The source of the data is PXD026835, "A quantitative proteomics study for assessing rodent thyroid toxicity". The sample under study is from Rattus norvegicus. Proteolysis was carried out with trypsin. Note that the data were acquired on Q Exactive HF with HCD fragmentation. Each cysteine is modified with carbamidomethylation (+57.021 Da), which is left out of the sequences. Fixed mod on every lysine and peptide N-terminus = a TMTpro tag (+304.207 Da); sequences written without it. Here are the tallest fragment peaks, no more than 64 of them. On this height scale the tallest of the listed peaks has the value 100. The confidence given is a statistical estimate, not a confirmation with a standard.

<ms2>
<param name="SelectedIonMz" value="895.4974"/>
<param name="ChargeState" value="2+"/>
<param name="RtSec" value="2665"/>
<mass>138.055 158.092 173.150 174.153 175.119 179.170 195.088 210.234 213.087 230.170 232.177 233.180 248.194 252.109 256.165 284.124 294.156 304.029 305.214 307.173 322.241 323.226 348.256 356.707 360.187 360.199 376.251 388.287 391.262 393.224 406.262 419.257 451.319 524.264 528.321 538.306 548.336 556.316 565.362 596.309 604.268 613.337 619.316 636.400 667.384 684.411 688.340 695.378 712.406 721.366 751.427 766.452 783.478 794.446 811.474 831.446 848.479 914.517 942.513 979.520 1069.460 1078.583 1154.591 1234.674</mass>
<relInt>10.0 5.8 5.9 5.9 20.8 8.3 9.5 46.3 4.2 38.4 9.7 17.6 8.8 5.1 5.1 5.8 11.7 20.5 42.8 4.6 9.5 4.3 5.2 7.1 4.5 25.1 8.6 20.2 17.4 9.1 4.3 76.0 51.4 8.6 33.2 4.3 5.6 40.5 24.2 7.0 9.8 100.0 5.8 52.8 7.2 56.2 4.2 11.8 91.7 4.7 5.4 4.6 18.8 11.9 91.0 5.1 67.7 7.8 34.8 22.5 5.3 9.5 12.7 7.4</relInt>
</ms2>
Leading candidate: NHGVVMPDANK - very high, 99%
Formula: C65[13C]14H130N18[15N]4O22S
Mass error: +0.0 ppm
Matched intensity: 73%
Cleavages seen: 10 of 10
Precursor neutral mass: 1788.980 Da
Order not fixed by the main ion series: none
Assignments:
mz,ion
195.088,internal-HG
213.087,internal-PD
256.165,internal-GVV
284.124,internal-PDA
294.156,internal-HGV
305.214,whole tag
391.262,a1
393.224,internal-HGVV
419.257,b1
451.319,y1
528.321,a2
538.306,b2-H2O
548.336,y2-NH3
556.316,b2
565.362,y2
596.309,b3-NH3
613.337,b3
636.400,y3
684.411,a4
695.378,b4-NH3
712.406,b4
751.427,y4
783.478,a5
794.446,b5-NH3
811.474,b5
831.446,y5-NH3
848.479,y5
914.517,a6
942.513,b6
979.520,y6
1078.583,y7
1154.591,b8
1234.674,y9